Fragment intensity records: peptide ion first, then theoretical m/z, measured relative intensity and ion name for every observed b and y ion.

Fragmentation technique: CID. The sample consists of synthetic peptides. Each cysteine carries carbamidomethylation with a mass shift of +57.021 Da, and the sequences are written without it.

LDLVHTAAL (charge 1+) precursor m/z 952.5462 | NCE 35
<pre>
• 512.2827 : 200 "y5"
• 578.3297 : 210 "b5"
• 611.3511 : 30 "y6"
• 679.3774 : 320 "b6"
• 724.4352 : 100 "y7"
• 750.4145 : 509 "b7"
• 821.4516 : 999 "b8"
• 839.4622 : 30 "y8"
</pre>

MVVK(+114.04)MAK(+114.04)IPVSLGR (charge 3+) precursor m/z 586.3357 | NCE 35
<pre>
• 231.1162 : 90 "b2"
• 232.1404 : 20 "y2"
• 314.6925 : 300 "y6++"
• 330.1846 : 40 "b3"
• 345.2245 : 20 "y3"
• 371.2345 : 60 "y7++"
• 387.7037 : 10 "b6++"
• 432.2565 : 130 "y4"
• 492.3035 : 50 "y8++"
• 508.7726 : 130 "b7++"
• 527.8220 : 60 "y9++"
• 531.3250 : 60 "y5"
• 565.3146 : 969 "b8++"
• 572.3224 : 50 "b4"
• 613.8411 : 30 "b9++"
• 628.3777 : 999 "y6"
• 663.3752 : 40 "b10++"
• 703.3630 : 40 "b5"
• 706.8912 : 20 "b11++"
• 714.4112 : 150 "y11++"
• 741.4617 : 110 "y7"
• 763.9454 : 250 "y12++"
• 774.4001 : 70 "b6"
• 791.9440 : 10 "b13++"
• 813.4796 : 50 "y13++"
• 1016.5380 : 30 "b7"
• 1129.6221 : 100 "b8"
</pre>

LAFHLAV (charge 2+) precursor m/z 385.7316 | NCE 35
<pre>
• 118.0863 : 160 "y1"
• 185.1284 : 420 "b2"
• 189.1234 : 120 "y2"
• 293.6710 : 10 "y5++"
• 302.2074 : 50 "y3"
• 327.1921 : 380 "b6++"
• 329.1896 : 40 "y6++"
• 332.1969 : 30 "b3"
• 439.2664 : 50 "y4"
• 469.2558 : 140 "b4"
• 582.3398 : 130 "b5"
• 586.3348 : 999 "y5"
• 653.3770 : 949 "b6"
• 657.3719 : 230 "y6"
</pre>

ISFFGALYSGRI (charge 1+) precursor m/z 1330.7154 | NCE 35
<pre>
• 623.3188 : 20 "b6"
• 836.4625 : 20 "y8"
• 983.5309 : 20 "y9"
• 1130.5994 : 20 "y10"
• 1199.6207 : 160 "b11"
• 1217.6313 : 999 "y11"
</pre>

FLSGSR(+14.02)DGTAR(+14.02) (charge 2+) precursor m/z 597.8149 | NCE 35
<pre>
• 189.1346 : 200 "y1"
• 260.1717 : 20 "y2"
• 261.1598 : 70 "b2"
• 348.1918 : 30 "b3"
• 352.1959 : 20 "y6++"
• 361.2194 : 30 "y3"
• 389.1981 : 10 "b7++"
• 395.7119 : 40 "y7++"
• 405.2133 : 20 "b4"
• 417.7089 : 20 "b8++"
• 418.2408 : 929 "y4"
• 424.2227 : 60 "y8++"
• 467.7387 : 100 "y9++"
• 468.2327 : 20 "b9++"
• 492.2453 : 40 "b5"
• 503.7513 : 20 "b10++"
• 524.2807 : 30 "y10++"
• 533.2678 : 240 "y5"
• 662.3621 : 50 "b6"
• 703.3846 : 30 "y6"
• 777.3890 : 999 "b7"
• 834.4105 : 30 "b8"
• 934.4701 : 20 "y9"
• 935.4581 : 60 "b9"
• 1006.4952 : 430 "b10"
</pre>

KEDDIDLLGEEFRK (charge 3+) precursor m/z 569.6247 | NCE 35
<pre>
• 225.6448 : 20 "y3++"
• 290.1661 : 20 "y4++"
• 303.2139 : 10 "y2"
• 354.6874 : 20 "y5++"
• 373.1718 : 20 "b3"
• 383.1981 : 180 "y6++"
• 415.2005 : 10 "b7++"
• 439.7402 : 100 "y7++"
• 450.2823 : 90 "y3"
• 471.7426 : 30 "b8++"
• 488.1987 : 40 "b4"
• 496.2822 : 200 "y8++"
• 553.7957 : 20 "y9++"
• 579.3250 : 100 "y4"
• 601.2828 : 20 "b5"
• 610.3377 : 100 "y10++"
• 667.8512 : 60 "y11++"
• 708.3675 : 90 "y5"
• 716.3098 : 200 "b6"
• 725.3646 : 210 "y12++"
• 765.3890 : 559 "y6"
• 780.8807 : 240 "b13++"
• 789.8859 : 999 "y13++"
• 829.3938 : 270 "b7"
• 878.4730 : 70 "y7"
• 942.4778 : 50 "b8"
• 991.5571 : 20 "y8"
• 999.4993 : 20 "b9"
• 1128.5419 : 10 "b10"
</pre>

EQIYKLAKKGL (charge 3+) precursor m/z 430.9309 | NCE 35
<pre>
• 315.2209 : 71 "y6++"
• 379.2683 : 357 "y7++"
• 388.2211 : 143 "b6++"
• 445.3133 : 71 "y4"
• 460.8000 : 856 "y8++"
• 516.3504 : 214 "y5"
• 517.3420 : 785 "y9++"
• 580.3453 : 999 "b10++"
• 581.3713 : 143 "y10++"
</pre>

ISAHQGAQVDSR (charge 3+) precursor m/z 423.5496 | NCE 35
<pre>
• 201.1234 : 100 "b2"
• 238.6268 : 60 "y4++"
• 262.1510 : 270 "y2"
• 302.6561 : 50 "y5++"
• 333.1719 : 60 "b7++"
• 366.6854 : 30 "y7++"
• 377.1779 : 410 "y3"
• 397.2012 : 390 "b8++"
• 409.2194 : 50 "b4"
• 446.7354 : 110 "b9++"
• 476.2463 : 519 "y4"
• 499.2441 : 60 "y9++"
• 504.2489 : 160 "b10++"
• 534.7627 : 639 "y10++"
• 537.2780 : 30 "b5"
• 578.2787 : 999 "y11++"
• 594.2994 : 20 "b6"
• 604.3049 : 210 "y5"
• 665.3365 : 120 "b7"
• 732.3635 : 10 "y7"
• 793.3951 : 60 "b8"
• 860.4221 : 10 "y8"
</pre>

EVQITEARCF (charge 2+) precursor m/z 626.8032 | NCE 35
<pre>
• 229.1183 : 40 "b2"
• 326.1169 : 260 "y2"
• 341.6525 : 10 "y5++"
• 357.1768 : 210 "b3"
• 392.1763 : 40 "y6++"
• 448.7184 : 20 "y7++"
• 464.2484 : 20 "b8++"
• 470.2609 : 160 "b4"
• 482.2180 : 330 "y3"
• 512.7477 : 390 "y8++"
• 544.2637 : 779 "b9++"
• 553.2551 : 869 "y4"
• 562.2819 : 70 "y9++"
• 571.3086 : 170 "b5"
• 682.2977 : 589 "y5"
• 700.3512 : 80 "b6"
• 771.3883 : 100 "b7"
• 783.3454 : 999 "y6"
• 896.4294 : 320 "y7"
• 927.4894 : 250 "b8"
• 1024.4880 : 110 "y8"
• 1087.5200 : 100 "b9"
</pre>

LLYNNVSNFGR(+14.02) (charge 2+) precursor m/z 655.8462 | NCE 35
<pre>
• 189.1346 : 20 "y1"
• 227.1754 : 90 "b2"
• 246.1561 : 110 "y2"
• 347.1876 : 10 "y6++"
• 390.2387 : 60 "b3"
• 393.2245 : 200 "y3"
• 461.2305 : 10 "y8++"
• 504.2816 : 60 "b4"
• 507.2674 : 320 "y4"
• 542.7621 : 909 "y9++"
• 594.2994 : 999 "y5"
• 599.3042 : 160 "y10++"
• 618.3246 : 120 "b5"
• 693.3679 : 300 "y6"
• 717.3930 : 180 "b6"
• 804.4250 : 60 "b7"
• 807.4108 : 250 "y7"
• 918.4680 : 40 "b8"
• 921.4537 : 360 "y8"
• 1065.5364 : 60 "b9"
• 1084.5171 : 340 "y9"
• 1122.5579 : 30 "b10"
</pre>

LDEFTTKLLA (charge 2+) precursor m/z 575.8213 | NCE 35
<pre>
• 203.1390 : 110 "y2"
• 229.1183 : 80 "b2"
• 316.2231 : 60 "y3"
• 358.1609 : 50 "b3"
• 418.2134 : 10 "b7++"
• 444.3181 : 60 "y4"
• 461.7658 : 40 "y8++"
• 474.7555 : 270 "b8++"
• 505.2293 : 70 "b4"
• 519.2793 : 40 "y9++"
• 531.2975 : 999 "b9++"
• 545.3657 : 160 "y5"
• 606.2770 : 50 "b5"
• 646.4134 : 160 "y6"
• 707.3246 : 30 "b6"
• 793.4818 : 110 "y7"
• 835.4196 : 120 "b7"
• 922.5244 : 70 "y8"
• 948.5037 : 519 "b8"
• 1037.5514 : 30 "y9"
• 1061.5878 : 100 "b9"
</pre>

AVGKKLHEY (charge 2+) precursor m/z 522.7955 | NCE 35
<pre>
• 171.1128 : 70 "b2"
• 182.0812 : 70 "y1"
• 228.1343 : 10 "b3"
• 311.1237 : 40 "y2"
• 356.2292 : 40 "b4"
• 367.7372 : 70 "b7++"
• 409.2320 : 30 "y6++"
• 432.2585 : 999 "b8++"
• 437.7427 : 829 "y7++"
• 448.1827 : 150 "y3"
• 484.3242 : 30 "b5"
• 487.2769 : 220 "y8++"
• 561.2667 : 90 "y4"
• 597.4083 : 80 "b6"
• 689.3617 : 180 "y5"
• 734.4672 : 380 "b7"
• 817.4567 : 20 "y6"
• 874.4781 : 380 "y7"
</pre>

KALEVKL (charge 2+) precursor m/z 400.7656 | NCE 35
<pre>
• 132.1019 : 180 "y1"
• 200.1394 : 90 "b2"
• 260.1969 : 260 "y2"
• 301.1996 : 20 "y5++"
• 313.2234 : 80 "b3"
• 335.2183 : 260 "b6++"
• 336.7182 : 80 "y6++"
• 359.2653 : 819 "y3"
• 442.2660 : 539 "b4"
• 488.3079 : 130 "y4"
• 541.3344 : 899 "b5"
• 601.3920 : 460 "y5"
• 669.4294 : 579 "b6"
• 672.4291 : 999 "y6"
</pre>